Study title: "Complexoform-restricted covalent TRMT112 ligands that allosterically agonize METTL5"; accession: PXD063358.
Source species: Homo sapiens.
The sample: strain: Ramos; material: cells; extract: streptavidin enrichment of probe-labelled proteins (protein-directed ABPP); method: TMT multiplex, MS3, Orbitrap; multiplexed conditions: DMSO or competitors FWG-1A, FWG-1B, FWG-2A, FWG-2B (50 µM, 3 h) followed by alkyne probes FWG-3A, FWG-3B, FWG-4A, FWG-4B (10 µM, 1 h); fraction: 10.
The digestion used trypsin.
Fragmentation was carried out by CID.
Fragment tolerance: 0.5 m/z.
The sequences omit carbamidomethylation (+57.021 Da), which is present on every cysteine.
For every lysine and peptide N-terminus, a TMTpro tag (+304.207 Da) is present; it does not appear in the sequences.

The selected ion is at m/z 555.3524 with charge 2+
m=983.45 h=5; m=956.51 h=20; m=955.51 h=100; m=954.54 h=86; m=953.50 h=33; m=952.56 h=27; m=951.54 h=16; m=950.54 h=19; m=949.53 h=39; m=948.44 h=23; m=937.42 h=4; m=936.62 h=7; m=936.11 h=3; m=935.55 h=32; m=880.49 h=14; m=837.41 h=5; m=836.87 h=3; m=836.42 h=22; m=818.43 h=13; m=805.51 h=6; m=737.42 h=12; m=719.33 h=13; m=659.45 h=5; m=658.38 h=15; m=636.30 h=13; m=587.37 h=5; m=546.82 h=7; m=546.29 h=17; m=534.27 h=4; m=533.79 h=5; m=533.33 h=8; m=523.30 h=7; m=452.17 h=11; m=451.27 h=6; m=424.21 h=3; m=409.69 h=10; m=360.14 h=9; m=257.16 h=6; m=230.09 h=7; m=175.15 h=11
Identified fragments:
  175.15 y1
  587.37 y5
  658.38 y6
  452.17 b1
  523.30 b2
  636.30 b3
  737.42 b4
  836.42 b5
  935.55 b6
  257.16 y2-NH3
  719.33 b4-H2O
  818.43 b5-H2O
  424.21 a1
  546.29 precursor-H2O++
  659.45 y6 isotope
Peptide call: FALTVVR
Chance of being right: 0.99
Mods: only the fixed ones | Cleavages seen: 6 of 6 | Taxon: Homo sapiens | Observed mass: 1108.690 Da | Order not shown by the fragments: none